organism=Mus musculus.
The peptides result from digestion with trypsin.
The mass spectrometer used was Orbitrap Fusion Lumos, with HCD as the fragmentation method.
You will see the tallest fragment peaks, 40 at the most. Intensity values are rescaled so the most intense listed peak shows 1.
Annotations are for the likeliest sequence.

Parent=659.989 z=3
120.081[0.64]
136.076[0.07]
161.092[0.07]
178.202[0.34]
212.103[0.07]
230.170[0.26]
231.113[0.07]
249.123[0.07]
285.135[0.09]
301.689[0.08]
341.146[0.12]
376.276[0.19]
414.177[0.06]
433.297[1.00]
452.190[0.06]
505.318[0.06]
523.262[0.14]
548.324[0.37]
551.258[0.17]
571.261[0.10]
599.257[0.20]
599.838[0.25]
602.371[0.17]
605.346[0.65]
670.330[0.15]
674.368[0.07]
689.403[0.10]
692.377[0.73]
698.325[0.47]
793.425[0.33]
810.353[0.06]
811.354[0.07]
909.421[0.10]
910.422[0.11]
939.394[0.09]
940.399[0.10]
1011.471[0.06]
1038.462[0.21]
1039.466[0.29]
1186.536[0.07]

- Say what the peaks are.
  376.28 y1 +K[+229.1629]; 433.30 y2 +G; 548.32 y3 +D; 605.35 y4 +G; 692.38 y5 +S; 793.43 y6 +T; 551.26 b5; 698.33 b6 +F; 909.42 b8 +PN; 1038.46 b9 +E; 674.37 y5-H2O; 523.26 a5; 670.33 a6; 212.10 internal-PN; 231.11 internal-FT-H2O; 249.12 internal-FT; 285.14 internal-HF; 341.15 internal-PNE; 414.18 internal-EHF; 452.19 internal-GQEH; 120.08 imm. F; 230.17 cleaved tag; 910.42 b8 M+1

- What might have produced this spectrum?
  VGQEHFPNEFTSGDGK[+229.1629]
Reliability: very high
Alternatives: none found

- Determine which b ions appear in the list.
  b5, b6, b8 and b9.